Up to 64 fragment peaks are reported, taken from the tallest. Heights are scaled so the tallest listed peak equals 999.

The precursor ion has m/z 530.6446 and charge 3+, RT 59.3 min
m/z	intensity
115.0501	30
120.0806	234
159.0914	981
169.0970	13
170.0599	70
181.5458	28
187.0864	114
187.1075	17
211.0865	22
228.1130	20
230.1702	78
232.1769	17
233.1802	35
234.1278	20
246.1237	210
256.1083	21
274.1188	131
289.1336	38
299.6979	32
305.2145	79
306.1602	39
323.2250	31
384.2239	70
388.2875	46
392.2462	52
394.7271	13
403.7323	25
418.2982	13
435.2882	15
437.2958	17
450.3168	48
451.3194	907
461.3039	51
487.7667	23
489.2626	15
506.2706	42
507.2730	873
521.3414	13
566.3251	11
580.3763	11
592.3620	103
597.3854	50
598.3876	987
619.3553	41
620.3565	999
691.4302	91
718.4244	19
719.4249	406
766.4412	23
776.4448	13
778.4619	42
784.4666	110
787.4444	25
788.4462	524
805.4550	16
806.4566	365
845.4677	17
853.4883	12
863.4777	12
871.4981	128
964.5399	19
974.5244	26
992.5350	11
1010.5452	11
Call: [TMTpro]-SDLVSWFK[TMTpro]
ID confidence: very strong, 99%
Chemical formula: C63[13C]14H118N12[15N]4O19 | Bonds covered: 7 of 7 | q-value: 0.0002 | Taxon: Mus musculus | Order not fixed by the main ion series: none
Peak assignments:
y1: 451.3194
y2: 598.3876
y2++: 299.6979
y3: 784.4666
y4: 871.4981
b1: 392.2462
b2: 507.2730
b3: 620.3565
b4: 719.4249
b5: 806.4566
b6: 992.5350
y2-H2O: 580.3763
y3-NH3++: 384.2239
y4-H2O: 853.4883
b2-H2O: 489.2626
b5-H2O: 788.4462
b6-H2O: 974.5244
a3: 592.3620
a4: 691.4302
a5: 778.4619
a6: 964.5399
int VS-H2O: 169.0970
int VS: 187.1075
int SW-CO: 246.1237
int SW-H2O: 256.1083
int SW: 274.1188
imm. F: 120.0806
imm. W: 159.0914
tag ion: 305.2145

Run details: The biological source of the sample is Mus musculus. Cryopulverized cerebellum lysed by sonication, DTT/CAA, SP3 cleanup and on-bead Trypsin/LysC digestion; TMTpro labeling and high pH reverse phase fractionation; EASY-nLC 1200, 50 cm EASY-Spray column, Orbitrap Eclipse with MS2, SPS-MS3 or RTS-MS3 acquisition. Recorded for this sample: material: cerebellum; tmt mix: wild type and Fmr1 knockout. The proteins had been digested by trypsin. How were the spectra acquired? On Orbitrap Eclipse, using HCD.